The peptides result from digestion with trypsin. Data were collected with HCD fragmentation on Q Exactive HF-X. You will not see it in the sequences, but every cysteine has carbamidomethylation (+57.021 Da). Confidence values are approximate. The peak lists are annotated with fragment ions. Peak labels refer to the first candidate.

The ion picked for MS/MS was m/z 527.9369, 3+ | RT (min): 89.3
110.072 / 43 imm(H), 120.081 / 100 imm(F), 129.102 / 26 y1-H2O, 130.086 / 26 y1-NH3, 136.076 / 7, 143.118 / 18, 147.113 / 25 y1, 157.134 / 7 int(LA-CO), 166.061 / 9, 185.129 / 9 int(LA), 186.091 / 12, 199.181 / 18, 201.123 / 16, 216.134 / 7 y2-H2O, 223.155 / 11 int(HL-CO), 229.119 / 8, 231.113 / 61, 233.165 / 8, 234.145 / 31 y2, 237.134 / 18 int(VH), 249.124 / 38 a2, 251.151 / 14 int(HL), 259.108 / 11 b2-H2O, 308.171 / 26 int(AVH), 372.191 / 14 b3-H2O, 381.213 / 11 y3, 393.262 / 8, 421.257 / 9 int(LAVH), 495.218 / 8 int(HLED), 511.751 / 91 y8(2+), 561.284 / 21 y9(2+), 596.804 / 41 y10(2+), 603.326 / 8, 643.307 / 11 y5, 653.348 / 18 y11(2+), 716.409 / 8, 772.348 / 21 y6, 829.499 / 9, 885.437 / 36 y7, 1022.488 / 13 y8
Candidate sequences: {"EFLAVHLEDFFSK": "confident, 99%"}
Modifications: none
Formula: C76H108N16O21
Share of listed intensity explained: 78%
Bond coverage: 10 of 12
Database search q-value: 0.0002
Neutral mass: 1580.789 Da
Residues the ladder does not order: E1-F2, D9-F10